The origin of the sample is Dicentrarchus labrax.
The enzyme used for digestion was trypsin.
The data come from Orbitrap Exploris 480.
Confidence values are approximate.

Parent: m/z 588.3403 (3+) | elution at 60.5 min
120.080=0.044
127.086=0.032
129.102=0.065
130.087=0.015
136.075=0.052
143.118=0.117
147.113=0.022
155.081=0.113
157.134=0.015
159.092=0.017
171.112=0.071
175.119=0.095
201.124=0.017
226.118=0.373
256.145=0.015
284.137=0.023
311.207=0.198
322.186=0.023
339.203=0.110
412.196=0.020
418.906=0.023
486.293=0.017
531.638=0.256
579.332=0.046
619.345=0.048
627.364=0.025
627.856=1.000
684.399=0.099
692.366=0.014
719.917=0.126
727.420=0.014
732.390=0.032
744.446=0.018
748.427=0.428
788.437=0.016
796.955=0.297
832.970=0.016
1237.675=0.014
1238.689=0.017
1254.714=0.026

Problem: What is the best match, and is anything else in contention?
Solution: VAPGAIPWQVSVQVRR
Certainty: firm, 99%

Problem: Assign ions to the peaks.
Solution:
627.856,y10++
748.427,y13++
226.118,int(APG)
796.955,y14++
531.638,y14+++
719.917,y12++
143.118,a2
155.081,int(PG)
339.203,int(PGAI)
684.399,y11++
175.119,y1
171.112,b2
619.345,y10-NH3++
579.332,y9++
127.086,int(PG-CO)
1254.714,y10
284.137,int(PW)
412.196,int(PWQ)
744.446,y6
1238.689,y10-NH3 13C
486.293,y8++
159.092,Imm-W
788.437,y14-NH3++
256.145,int(PW-CO)
727.420,y6-NH3
1237.675,y10-NH3